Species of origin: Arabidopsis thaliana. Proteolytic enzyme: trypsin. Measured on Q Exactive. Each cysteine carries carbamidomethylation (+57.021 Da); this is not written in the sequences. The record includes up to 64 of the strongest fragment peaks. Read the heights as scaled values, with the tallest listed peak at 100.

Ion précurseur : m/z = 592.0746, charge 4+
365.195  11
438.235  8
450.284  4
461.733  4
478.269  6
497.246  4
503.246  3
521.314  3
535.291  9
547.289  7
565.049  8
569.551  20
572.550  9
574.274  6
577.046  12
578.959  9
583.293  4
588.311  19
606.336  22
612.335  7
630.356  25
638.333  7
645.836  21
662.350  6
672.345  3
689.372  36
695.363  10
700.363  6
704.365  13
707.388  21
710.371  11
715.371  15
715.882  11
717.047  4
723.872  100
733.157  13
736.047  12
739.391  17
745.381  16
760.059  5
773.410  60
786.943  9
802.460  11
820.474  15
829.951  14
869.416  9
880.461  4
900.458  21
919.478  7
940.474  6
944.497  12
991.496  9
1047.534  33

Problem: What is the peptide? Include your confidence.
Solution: IHNIGATLVGVDKFGNKYYQK
Probability: 99%

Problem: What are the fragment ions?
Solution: 723.872 (y12 2+) | 773.410 (y13 2+) | 689.372 (b7-H2O) | 1047.534 (y8) | 606.336 (b6) | 645.836 (y10 2+) | 900.458 (y7) | 707.388 (b7) | 588.311 (y9 2+) | 715.371 (y12-NH3 2+) | 820.474 (b8) | 829.951 (y14 2+) | 944.497 (y17 2+) | 802.460 (b8-H2O) | 365.195 (b3) | 695.363 (y11 2+) | 535.291 (b5) | 438.235 (y3) | 478.269 (b4) | 880.461 (y15 2+) | 450.284 (a4)

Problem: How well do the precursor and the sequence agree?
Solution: From the calculated m/z, 592.0720, an error of +4.3 ppm follows.